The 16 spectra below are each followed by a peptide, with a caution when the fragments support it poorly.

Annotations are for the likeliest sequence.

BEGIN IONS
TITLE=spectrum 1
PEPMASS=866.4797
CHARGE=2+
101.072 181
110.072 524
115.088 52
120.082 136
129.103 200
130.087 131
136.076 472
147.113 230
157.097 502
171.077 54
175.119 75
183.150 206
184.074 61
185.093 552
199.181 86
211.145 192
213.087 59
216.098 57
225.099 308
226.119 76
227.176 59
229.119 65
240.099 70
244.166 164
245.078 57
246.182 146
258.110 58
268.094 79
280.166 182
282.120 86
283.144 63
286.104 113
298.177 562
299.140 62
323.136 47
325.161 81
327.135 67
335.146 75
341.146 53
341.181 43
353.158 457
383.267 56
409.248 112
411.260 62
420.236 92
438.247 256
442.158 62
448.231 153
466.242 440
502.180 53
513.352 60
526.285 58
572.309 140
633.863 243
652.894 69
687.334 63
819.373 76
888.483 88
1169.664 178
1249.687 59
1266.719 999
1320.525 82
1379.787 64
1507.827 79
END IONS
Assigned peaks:
- 175.119: y1 +R
- 888.483: y10
- 1169.664: y13 +PAI
- 1266.719: y14 +P
- 633.863: y14²⁺
- 225.099: b2 +HS
- 282.120: b3 +G
- 353.158: b4 +A
- 466.242: b5 +L
- 1249.687: y14-NH3
- 335.146: b4-H2O
- 448.231: b5-H2O
- 325.161: a4
- 438.247: a5
- 216.098: internal-SGA
- 110.072: H immonium
Sequences that fit:
1) HSGALPPAIALAVSGGASR: high
Formula: C75H126N24O23
Protein match: Differentiation regulator (NCU06459, Q7RYW0)
Species: Neurospora crassa
Observed mass: 1730.945 Da
Residues the ladder does not order: H1-S2, P7-I9, A10-S18

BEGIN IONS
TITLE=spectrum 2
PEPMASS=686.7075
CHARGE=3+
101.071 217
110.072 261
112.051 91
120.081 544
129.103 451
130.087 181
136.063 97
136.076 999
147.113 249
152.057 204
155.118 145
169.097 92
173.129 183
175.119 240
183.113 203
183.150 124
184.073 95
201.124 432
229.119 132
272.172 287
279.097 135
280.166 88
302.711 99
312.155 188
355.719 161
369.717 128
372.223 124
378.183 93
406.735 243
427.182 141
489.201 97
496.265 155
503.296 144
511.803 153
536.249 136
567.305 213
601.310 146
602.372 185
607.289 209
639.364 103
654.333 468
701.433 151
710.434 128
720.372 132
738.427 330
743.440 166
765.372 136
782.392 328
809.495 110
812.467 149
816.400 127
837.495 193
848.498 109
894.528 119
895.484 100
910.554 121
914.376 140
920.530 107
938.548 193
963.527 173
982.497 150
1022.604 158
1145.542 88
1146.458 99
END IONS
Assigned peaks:
- 147.113: y1 +K
- 743.440: y7
- 372.223: y7²⁺
- 639.364: b6
- 738.427: b7 +V
- 369.717: b7²⁺
- 837.495: b8 +V
- 938.548: b9 +T
- 129.103: y1-H2O
- 130.087: y1-NH3
- 812.467: y8-H3PO4
- 406.735: y8-H3PO4²⁺
- 1022.604: y10-H3PO4
- 511.803: y10-H3PO4²⁺
- 920.530: b9-H2O
- 710.434: a7
- 809.495: a8
- 910.554: a9
- 101.071: Q immonium
Sequences that fit:
1) LGRPQSVVTPLS(ph)PGKSNLK: high
Formula: C87H153N26O29P
Protein match: non-specific serine/threonine protein kinase (dbf2, Q7SFS8)
Species: Neurospora crassa
Observed mass: 2057.101 Da
Residues the ladder does not order: L1-S6, P10-S12, P13-L18

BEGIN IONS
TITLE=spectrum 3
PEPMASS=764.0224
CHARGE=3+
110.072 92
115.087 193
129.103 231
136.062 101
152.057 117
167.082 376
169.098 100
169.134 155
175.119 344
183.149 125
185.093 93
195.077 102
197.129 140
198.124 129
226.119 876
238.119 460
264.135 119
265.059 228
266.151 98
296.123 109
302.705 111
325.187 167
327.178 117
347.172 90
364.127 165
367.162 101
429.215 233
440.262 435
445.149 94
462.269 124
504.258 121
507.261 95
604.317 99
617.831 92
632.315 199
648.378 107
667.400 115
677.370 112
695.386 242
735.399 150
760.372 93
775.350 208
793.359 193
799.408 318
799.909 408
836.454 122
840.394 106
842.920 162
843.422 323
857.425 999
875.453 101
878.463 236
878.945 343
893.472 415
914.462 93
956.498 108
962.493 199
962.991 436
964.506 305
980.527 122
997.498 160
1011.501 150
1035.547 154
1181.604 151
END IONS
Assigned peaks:
- 175.119: y1 +R
- 462.269: y4 +SLS
- 648.378: y6 +SV
- 735.399: y7 +S
- 836.454: y8 +T
- 893.472: y9 +G
- 964.506: y10 +A
- 1035.547: y11 +A
- 793.359: b7
- 875.453: y9-H2O
- 327.178: b3-H3PO4
- 440.262: b4-H3PO4
- 695.386: b7-H3PO4
- 775.350: b7-H2O
Sequences that fit:
1) RTS(ph)LPSAPS(ph)PTAAGTSSVSLSR: moderate
2) RT(ph)SLPSAPS(ph)PTAAGTSSVSLSR: very low
Localization is not certain.
Protein match: Universal stress protein family domain-containing protein (NCU00004, Q7RYA1)
Species: Neurospora crassa
Observed mass: 2289.045 Da

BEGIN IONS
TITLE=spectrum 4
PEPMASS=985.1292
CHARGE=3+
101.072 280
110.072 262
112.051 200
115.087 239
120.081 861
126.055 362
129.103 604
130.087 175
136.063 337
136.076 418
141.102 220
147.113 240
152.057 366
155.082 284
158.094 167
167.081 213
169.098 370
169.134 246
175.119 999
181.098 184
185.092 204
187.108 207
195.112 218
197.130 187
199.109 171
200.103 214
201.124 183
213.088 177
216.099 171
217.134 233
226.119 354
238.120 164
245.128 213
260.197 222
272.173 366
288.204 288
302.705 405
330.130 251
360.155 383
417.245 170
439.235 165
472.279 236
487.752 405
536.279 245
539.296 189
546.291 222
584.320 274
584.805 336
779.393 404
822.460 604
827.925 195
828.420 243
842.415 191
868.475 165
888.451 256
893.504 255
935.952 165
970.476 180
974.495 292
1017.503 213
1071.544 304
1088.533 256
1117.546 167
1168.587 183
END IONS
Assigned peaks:
- 175.119: y1 +R
- 584.320: y6
- 842.415: y10
- 970.476: y12 +GA
- 1117.546: y13 +F
- 779.393: y17²⁺
- 827.925: y18²⁺ +P
- 169.098: b2 +AP
- 158.094: y1-NH3
- 200.103: y4-NH3²⁺
- 238.120: b3-H3PO4
- 141.102: a2
- 216.099: internal-GTG
- 226.119: internal-APG
- 439.235: internal-PPPF
- 120.081: F immonium
- 828.420: y18²⁺ isotope
Sequences that fit:
1) APS(ph)PAPGEGTGTPVPPPFVFGAGGGSPAPSGR: moderate
2) APSPAPGEGTGT(ph)PVPPPFVFGAGGGSPAPSGR: very low
Localization is not certain.
Protein match: Chromatin remodeling complex subunit (arp-8, Q7SBR8)
Species: Neurospora crassa
Observed mass: 2952.366 Da

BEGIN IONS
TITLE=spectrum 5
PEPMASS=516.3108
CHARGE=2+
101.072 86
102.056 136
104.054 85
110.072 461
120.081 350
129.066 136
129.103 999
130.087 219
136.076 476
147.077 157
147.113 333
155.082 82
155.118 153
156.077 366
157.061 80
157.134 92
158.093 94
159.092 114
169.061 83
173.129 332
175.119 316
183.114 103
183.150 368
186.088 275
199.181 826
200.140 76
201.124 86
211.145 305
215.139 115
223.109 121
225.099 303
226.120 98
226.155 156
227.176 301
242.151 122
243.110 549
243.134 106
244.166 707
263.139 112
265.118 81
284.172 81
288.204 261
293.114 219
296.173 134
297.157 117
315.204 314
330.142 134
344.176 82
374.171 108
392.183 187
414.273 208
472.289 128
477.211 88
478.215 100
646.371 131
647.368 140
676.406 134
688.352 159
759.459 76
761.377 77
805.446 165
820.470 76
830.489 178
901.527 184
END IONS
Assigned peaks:
- 147.113: y1 +K
- 244.166: y2 +P
- 315.204: y3 +A
- 414.273: y4 +V
- 676.406: y6 +YV
- 805.446: y7 +E
- 227.176: b2 +LL
- 129.103: y1-H2O
- 130.087: y1-NH3
- 226.155: y2-H2O
- 199.181: a2
- 374.171: internal-EYV-H2O
- 392.183: internal-EYV
- 102.056: E immonium
- 136.076: Y immonium
Sequences that fit:
1) LLEYVVAPK: very high
Formula: C50H82N10O13
Protein match: Extragenic suppressor of kinetochore protein 1 (NCU15835, V5IMC7)
Species: Neurospora crassa
Observed mass: 1030.607 Da
Residues the ladder does not order: Y4-V5

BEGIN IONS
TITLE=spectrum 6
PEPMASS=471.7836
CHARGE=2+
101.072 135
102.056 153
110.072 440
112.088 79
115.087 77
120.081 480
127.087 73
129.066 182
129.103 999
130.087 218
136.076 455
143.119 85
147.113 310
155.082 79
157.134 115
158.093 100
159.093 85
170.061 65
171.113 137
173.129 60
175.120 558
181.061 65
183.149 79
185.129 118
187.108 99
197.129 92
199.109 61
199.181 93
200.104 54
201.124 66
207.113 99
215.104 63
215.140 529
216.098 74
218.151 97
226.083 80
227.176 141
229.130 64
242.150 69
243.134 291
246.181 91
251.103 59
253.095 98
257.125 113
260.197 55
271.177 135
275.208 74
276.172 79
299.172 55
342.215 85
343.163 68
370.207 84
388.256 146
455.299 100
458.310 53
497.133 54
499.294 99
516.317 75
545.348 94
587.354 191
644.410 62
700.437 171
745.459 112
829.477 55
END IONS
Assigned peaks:
- 147.113: y1 +K
- 218.151: y2 +A
- 388.256: y4 +GL
- 516.317: y5 +Q
- 587.354: y6 +A
- 700.437: y7 +I
- 829.477: y8 +E
- 243.134: b2 +LE
- 129.103: y1-H2O
- 130.087: y1-NH3
- 201.124: y2-NH3
- 499.294: y5-NH3
- 215.140: a2
- 242.150: internal-GLA
- 257.125: internal-AQG
- 299.172: internal-QGL
- 370.207: internal-IAQG
- 101.072: Q immonium
- 102.056: E immonium
Sequences that fit:
1) LEIAQGLAK: very high
Formula: C42H75N11O13
Protein match: Vacuolar protein-sorting protein bro-1 (bro-1, Q7SAN9)
Species: Neurospora crassa
Observed mass: 941.553 Da
Residues the ladder does not order: G6-L7

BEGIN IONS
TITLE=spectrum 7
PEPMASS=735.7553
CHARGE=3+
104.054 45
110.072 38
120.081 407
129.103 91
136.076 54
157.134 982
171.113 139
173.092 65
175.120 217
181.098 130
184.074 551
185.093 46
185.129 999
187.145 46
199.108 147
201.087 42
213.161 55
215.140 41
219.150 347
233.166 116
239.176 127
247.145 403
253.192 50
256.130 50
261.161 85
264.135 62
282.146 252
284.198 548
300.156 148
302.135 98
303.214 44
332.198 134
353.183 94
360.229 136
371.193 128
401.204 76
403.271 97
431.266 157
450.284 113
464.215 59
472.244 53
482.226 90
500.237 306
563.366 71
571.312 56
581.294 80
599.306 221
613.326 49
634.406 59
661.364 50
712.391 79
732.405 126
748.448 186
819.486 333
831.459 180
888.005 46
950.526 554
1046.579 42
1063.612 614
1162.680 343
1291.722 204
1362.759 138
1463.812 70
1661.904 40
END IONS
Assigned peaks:
- 175.120: y1 +R
- 303.214: y2 +K
- 450.284: y3 +F
- 563.366: y4 +I
- 634.406: y5 +A
- 748.448: y6 +N
- 819.486: y7 +A
- 950.526: y8 +M
- 1063.612: y9 +I
- 1162.680: y10 +V
- 1291.722: y11 +E
- 1362.759: y12 +A
- 1463.812: y13 +T
- 732.405: y13²⁺
- 1661.904: y15 +PT
- 831.459: y15²⁺
- 888.005: y16²⁺ +L
- 185.129: b2 +AI
- 284.198: b3 +V
- 431.266: b4 +F
- 1046.579: y9-NH3
- 157.134: a2
- 403.271: a4
- 171.113: internal-PT-CO
- 173.092: internal-TA
- 181.098: internal-PT-H2O
- 199.108: internal-PT
- 201.087: internal-AE
- 213.161: internal-IV
- 219.150: internal-VF-CO
- 233.166: internal-FL-CO
- 247.145: internal-VF
- 261.161: internal-FL
- 282.146: internal-PTT-H2O
- 300.156: internal-PTT
- 302.135: internal-TAE
- 332.198: internal-AIF
- 360.229: internal-IVF
- 371.193: internal-PTTA
- 401.204: internal-TAEV
- 500.237: internal-PTTAE
- 599.306: internal-PTTAEV
- 104.054: M immonium
- 120.081: F immonium
Sequences that fit:
1) AIVFLPTTAEVIMANAIFKR: very high
Formula: C103H169N25O26S
Protein match: ATP-dependent RNA helicase cyt-19, mitochondrial (cyt-19, Q1K8F7)
Species: Neurospora crassa
Observed mass: 2204.244 Da
Residues the ladder does not order: A1-I2, P6-T7

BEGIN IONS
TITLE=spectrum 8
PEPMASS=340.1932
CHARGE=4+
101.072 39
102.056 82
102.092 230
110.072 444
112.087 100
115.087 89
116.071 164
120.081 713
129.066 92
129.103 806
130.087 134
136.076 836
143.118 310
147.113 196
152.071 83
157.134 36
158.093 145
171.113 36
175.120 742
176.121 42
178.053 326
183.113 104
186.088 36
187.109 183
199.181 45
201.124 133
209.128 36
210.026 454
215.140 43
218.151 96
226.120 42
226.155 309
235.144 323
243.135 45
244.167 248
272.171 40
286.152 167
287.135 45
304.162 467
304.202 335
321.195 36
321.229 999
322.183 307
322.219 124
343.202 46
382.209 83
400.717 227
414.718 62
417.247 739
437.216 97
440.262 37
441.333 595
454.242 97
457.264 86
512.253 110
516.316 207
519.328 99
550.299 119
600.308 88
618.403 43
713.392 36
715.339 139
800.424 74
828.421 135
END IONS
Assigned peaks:
- 175.120: y1 +R
- 304.162: y2 +E
- 417.247: y3 +L
- 209.128: y3²⁺
- 828.421: b7
- 414.718: b7²⁺
- 158.093: y1-NH3
- 286.152: y2-H2O
- 287.135: y2-NH3
- 713.392: y6-NH3
- 201.124: a2
- 102.056: E immonium
- 112.087: R-NH3 immonium
- 176.121: y1 isotope
Sequences that fit:
1) LDKDREAILER: high
Formula: C57H100N18O20
Protein match: Ribosomal protein L26 (NCU03565, Q1K4V7)
Species: Neurospora crassa
Observed mass: 1356.744 Da
Residues the ladder does not order: L1-A7

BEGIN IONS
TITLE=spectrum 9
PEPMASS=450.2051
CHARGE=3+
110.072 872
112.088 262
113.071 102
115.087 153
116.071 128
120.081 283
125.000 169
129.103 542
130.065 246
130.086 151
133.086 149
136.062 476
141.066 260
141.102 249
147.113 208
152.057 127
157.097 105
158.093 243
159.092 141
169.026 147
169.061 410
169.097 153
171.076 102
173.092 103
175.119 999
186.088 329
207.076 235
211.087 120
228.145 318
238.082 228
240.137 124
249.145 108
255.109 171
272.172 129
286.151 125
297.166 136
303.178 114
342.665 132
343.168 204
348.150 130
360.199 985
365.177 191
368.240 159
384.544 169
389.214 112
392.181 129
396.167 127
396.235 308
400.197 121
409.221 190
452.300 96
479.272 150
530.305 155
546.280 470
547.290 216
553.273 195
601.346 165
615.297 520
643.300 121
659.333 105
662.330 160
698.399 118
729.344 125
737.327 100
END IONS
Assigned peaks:
- 175.119: y1 +R
- 409.221: y3 +SF
- 553.273: y5 +GS
- 228.145: b2 +RA
- 158.093: y1-NH3
- 737.327: y7-NH3
- 297.166: b3-H3PO4
- 396.235: b4-H3PO4
- 249.145: b5-H3PO4²⁺
- 112.088: R-NH3 immonium
- 120.081: F immonium
Sequences that fit:
1) RAS(ph)VTSNGSSFR: high
Formula: C51H86N19O22P
Protein match: Uncharacterized protein (NCU00388, Q7RYS2)
Species: Neurospora crassa
Observed mass: 1347.593 Da
Residues the ladder does not order: R1-A2, S3-N7, G8-S9, S10-F11

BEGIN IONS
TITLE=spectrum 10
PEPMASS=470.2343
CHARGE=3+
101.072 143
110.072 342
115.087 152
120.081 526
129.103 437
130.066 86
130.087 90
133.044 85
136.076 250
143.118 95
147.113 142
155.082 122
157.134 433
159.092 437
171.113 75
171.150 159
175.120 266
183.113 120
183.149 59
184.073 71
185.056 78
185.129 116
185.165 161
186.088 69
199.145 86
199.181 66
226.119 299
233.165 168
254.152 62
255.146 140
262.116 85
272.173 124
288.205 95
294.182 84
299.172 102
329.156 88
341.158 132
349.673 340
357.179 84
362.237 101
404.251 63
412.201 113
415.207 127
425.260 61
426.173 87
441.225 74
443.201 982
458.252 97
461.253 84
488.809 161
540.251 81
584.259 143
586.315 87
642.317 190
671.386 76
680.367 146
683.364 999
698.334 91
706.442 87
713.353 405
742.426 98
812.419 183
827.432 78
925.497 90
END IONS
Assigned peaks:
- 175.120: y1 +R
- 272.173: y2 +P
- 458.252: y3 +W
- 586.315: y4 +Q
- 683.364: y5 +P
- 329.156: b3 +GRD
- 443.201: b4 +N
- 540.251: b5 +P
- 412.201: b7²⁺ +WP
- 255.146: y2-NH3
- 441.225: y3-NH3
- 426.173: b4-NH3
- 262.116: b5-NH3²⁺
- 415.207: a4
- 101.072: Q immonium
- 159.092: W immonium
Sequences that fit:
1) GRDNPWPQWPR: very high
Formula: C64H89N21O16
Protein match: Glutamate synthase [NADH] (en(am)-2, V5IN94)
Species: Neurospora crassa
Observed mass: 1407.681 Da
Residues the ladder does not order: G1-D3

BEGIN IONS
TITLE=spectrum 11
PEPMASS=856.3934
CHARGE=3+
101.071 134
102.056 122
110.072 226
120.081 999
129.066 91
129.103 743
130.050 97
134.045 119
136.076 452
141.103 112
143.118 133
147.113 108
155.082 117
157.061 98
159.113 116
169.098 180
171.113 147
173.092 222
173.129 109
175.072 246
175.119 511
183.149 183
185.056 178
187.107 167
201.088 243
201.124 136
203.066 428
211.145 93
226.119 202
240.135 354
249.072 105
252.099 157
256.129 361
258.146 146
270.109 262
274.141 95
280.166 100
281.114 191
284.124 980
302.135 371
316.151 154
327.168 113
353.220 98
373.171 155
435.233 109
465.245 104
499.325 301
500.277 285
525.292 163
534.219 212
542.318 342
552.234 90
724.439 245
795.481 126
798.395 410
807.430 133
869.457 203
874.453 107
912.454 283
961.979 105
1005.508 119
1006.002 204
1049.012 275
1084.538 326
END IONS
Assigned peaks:
- 175.119: y1 +R
- 542.318: y4 +PNR
- 869.457: y7 +PTE
- 435.233: y7²⁺
- 203.066: b2 +DS
- 302.135: b3 +V
- 373.171: b4 +A
- 525.292: y4-NH3
- 798.395: y14-H3PO4²⁺
- 912.454: y16-H3PO4²⁺
- 961.979: y17-H3PO4²⁺
- 1049.012: y19-H3PO4²⁺
- 1084.538: y20-H3PO4²⁺
- 185.056: b2-H2O
- 284.124: b3-H2O
- 175.072: a2
- 274.141: a3
- 240.135: internal-SVA-H2O
- 258.146: internal-SVA
- 101.071: Q immonium
- 102.056: E immonium
Sequences that fit:
1) DSVASSVLDTLQEEGS(ph)PTEPNRR: high
Formula: C101H168N31O45P
Protein match: MAPKK kinase (nrc-1, Q7RVY6)
Species: Neurospora crassa
Observed mass: 2566.158 Da
Residues the ladder does not order: D1-S2, S5-S16, P17-E19, P20-R22

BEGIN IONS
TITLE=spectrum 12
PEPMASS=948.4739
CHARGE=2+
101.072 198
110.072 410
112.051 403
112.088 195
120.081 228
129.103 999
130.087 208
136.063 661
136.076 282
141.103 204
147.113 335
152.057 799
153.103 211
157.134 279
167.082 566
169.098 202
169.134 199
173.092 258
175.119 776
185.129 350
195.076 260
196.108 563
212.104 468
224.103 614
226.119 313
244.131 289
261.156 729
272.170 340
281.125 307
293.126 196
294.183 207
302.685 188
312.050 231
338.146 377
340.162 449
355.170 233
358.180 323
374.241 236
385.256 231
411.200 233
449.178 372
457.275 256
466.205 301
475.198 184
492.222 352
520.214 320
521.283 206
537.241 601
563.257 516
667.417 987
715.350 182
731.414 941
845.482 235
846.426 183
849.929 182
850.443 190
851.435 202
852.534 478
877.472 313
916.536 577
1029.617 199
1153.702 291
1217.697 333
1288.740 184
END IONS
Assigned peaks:
- 147.113: y1 +K
- 261.156: y2 +N
- 374.241: y3 +I
- 521.283: y4 +M(ox)
- 731.414: y6 +PL
- 916.536: y8 +GK
- 1029.617: y9 +I
- 1217.697: y11 +ST
- 1288.740: y12 +A
- 129.103: y1-H2O
- 130.087: y1-NH3
- 244.131: y2-NH3
- 457.275: y4-CH4SO
- 667.417: y6-CH4SO
- 852.534: y8-CH4SO
- 1153.702: y11-CH4SO
- 101.072: Q immonium
Sequences that fit:
1) TS(ph)PNQASTIGKPLM(ox)INK: moderate
2) T(ph)SPNQASTIGKPLM(ox)INK: very low
Localization is not certain.
Protein match: phenylalanine--tRNA ligase (NCU08888, Q1K6A2)
Species: Neurospora crassa
Observed mass: 1894.933 Da

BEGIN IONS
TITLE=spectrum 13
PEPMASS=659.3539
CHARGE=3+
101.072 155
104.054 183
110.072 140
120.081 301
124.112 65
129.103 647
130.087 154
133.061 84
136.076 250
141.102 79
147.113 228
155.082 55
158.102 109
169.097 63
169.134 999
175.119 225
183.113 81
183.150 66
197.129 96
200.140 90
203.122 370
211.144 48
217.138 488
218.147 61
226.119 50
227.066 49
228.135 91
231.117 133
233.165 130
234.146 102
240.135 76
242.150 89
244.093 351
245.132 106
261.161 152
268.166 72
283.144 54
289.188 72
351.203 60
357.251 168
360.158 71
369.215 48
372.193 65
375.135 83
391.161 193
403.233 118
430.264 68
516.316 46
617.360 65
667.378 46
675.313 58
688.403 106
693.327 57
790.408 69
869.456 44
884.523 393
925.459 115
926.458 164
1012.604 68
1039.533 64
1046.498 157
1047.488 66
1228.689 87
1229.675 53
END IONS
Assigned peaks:
- 147.113: y1 +K
- 218.147: y2 +A
- 289.188: y3 +A
- 403.233: y4 +N
- 516.316: y5 +I
- 617.360: y6 +T
- 688.403: y7 +A
- 884.523: y9 +PV
- 1012.604: y10 +K
- 1228.689: y12 +SE
- 245.132: b2 +LM
- 360.158: b3 +D
- 129.103: y1-H2O
- 130.087: y1-NH3
- 200.140: y2-H2O
- 217.138: a2
- 268.166: internal-PVA
- 369.215: internal-PVAT
- 375.135: internal-MDQ
- 391.161: internal-DQF
- 101.072: Q immonium
- 104.054: M immonium
- 120.081: F immonium
Sequences that fit:
1) LMDQFLSEKPVATINAAK: very high
Formula: C88H146N22O27S
Protein match: Synaptobrevin homolog YKT6 (NCU08973, Q7S2Z6)
Species: Neurospora crassa
Observed mass: 1975.040 Da
Residues the ladder does not order: L1-M2, Q4-L6, S7-E8, P10-V11

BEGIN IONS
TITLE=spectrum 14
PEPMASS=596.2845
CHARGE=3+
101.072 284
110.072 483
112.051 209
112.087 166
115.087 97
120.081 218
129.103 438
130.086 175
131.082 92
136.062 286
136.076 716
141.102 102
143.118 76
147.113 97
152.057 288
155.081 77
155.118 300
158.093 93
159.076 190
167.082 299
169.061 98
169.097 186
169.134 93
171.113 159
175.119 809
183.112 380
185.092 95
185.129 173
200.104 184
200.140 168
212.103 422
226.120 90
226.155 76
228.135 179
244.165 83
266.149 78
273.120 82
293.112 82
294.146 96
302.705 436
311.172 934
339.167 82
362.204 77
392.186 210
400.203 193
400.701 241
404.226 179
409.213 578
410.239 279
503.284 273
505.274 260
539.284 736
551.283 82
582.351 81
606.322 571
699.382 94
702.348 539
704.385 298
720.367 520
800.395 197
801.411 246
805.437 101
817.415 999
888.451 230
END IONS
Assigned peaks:
- 175.119: y1 +R
- 404.226: y3 +TQ
- 505.274: y4 +T
- 606.322: y5 +T
- 720.367: y6 +N
- 817.415: y7 +P
- 409.213: y7²⁺
- 888.451: y8 +A
- 158.093: y1-NH3
- 800.395: y7-NH3
- 400.203: y7-H2O²⁺
- 400.701: y7-NH3²⁺
- 183.112: b2-H3PO4
- 311.172: b3-H3PO4
- 410.239: b4-H3PO4
- 539.284: b5-H3PO4
- 702.348: b6-H3PO4
- 801.411: b7-H3PO4
- 141.102: internal-AP-CO
- 143.118: internal-VA-CO
- 169.097: internal-AP
- 171.113: internal-VA
- 200.140: internal-VQ-CO
- 212.103: internal-PN
- 228.135: internal-VQ
- 293.112: internal-EY
- 101.072: Q immonium
- 112.087: R-NH3 immonium
- 136.076: Y immonium
Sequences that fit:
1) T(ph)VQVEYVAPNTTTQR: very high
Formula: C73H120N21O29P
Protein match: non-specific serine/threonine protein kinase (stk-16, V5IQZ8)
Species: Neurospora crassa
Observed mass: 1785.832 Da
Residues the ladder does not order: T1-V7, T13-Q14

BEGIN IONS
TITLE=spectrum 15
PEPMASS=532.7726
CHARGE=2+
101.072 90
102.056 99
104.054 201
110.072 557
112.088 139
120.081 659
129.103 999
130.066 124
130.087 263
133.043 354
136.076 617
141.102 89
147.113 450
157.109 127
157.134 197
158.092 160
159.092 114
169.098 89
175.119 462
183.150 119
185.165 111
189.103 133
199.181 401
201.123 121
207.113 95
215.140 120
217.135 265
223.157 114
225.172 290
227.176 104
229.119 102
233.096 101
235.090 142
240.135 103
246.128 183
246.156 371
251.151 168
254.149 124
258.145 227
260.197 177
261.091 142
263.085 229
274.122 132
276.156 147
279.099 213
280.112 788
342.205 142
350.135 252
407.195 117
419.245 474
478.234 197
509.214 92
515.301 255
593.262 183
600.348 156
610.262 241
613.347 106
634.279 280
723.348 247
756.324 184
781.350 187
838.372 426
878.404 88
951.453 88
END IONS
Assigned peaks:
- 175.119: y1 +R
- 509.214: y4 +SC(cam)S
- 610.262: y5 +T
- 723.348: y6 +L
- 838.372: y7 +D
- 951.453: y8 +L
- 227.176: b2 +IL
- 342.205: b3 +D
- 157.109: y1-H2O
- 158.092: y1-NH3
- 199.181: a2
- 112.088: R-NH3 immonium
- 133.043: C(cam) immonium
Sequences that fit:
1) ILDLTSC(cam)SR: very high
Formula: C43H77N13O16S
Protein match: Ubiquitin ligase complex F-box protein GRR1 (hpth-1, Q7RVX0)
Species: Neurospora crassa
Observed mass: 1063.531 Da
Residues the ladder does not order: S6-S8

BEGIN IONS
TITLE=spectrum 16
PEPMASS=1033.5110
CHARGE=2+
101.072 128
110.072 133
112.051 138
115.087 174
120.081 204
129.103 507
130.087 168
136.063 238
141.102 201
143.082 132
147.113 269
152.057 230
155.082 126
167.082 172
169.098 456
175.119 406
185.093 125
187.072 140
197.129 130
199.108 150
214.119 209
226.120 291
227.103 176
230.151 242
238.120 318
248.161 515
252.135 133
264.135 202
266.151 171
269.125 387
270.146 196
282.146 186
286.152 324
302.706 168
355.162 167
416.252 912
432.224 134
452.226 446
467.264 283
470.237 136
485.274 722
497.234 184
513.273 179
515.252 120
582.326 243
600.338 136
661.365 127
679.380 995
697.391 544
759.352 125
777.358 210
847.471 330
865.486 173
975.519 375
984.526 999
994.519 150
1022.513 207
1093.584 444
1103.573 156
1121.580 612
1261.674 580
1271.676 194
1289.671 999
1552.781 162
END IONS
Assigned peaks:
- 147.113: y1 +K
- 248.161: y2 +T
- 416.252: y4 +PA
- 777.358: y7 +PPS(ph)
- 286.152: b2 +ER
- 470.237: b4 +PS
- 1022.513: b10
- 1121.580: b11 +V
- 1289.671: b13 +PA
- 129.103: y1-H2O
- 130.087: y1-NH3
- 230.151: y2-H2O
- 485.274: y5-H3PO4
- 582.326: y6-H3PO4
- 679.380: y7-H3PO4
- 759.352: y7-H2O
- 847.471: y9-H3PO4
- 269.125: b2-NH3
- 452.226: b4-H2O
- 1103.573: b11-H2O
- 994.519: a10
- 1093.584: a11
- 1261.674: a13
- 984.526: precursor-H3PO4²⁺
- 141.102: internal-PA-CO
- 167.082: internal-PS-H2O
- 169.098: internal-PA
- 185.093: internal-PS
- 197.129: internal-VP
- 226.120: internal-PAG
- 252.135: internal-PAT-H2O
- 264.135: internal-PSP-H2O
- 266.151: internal-PPA
- 270.146: internal-PAT
- 282.146: internal-PSP
Sequences that fit:
1) ERPSPPAGMVVPAPPS(ph)PATK: very high
Formula: C88H145N24O29PS
Protein match: Uncharacterized protein (NCU02972, Q1K949)
Species: Neurospora crassa
Observed mass: 2065.007 Da
Residues the ladder does not order: E1-R2, P3-S4, P5-V10, P12-A13, P14-S16, P17-A18

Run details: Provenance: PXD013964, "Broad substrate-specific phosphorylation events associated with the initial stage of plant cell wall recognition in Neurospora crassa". The sample was obtained from Neurospora crassa. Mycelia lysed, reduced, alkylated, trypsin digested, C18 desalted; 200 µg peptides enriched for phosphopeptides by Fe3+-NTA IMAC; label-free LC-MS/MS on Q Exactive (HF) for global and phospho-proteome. Proteins were digested with trypsin.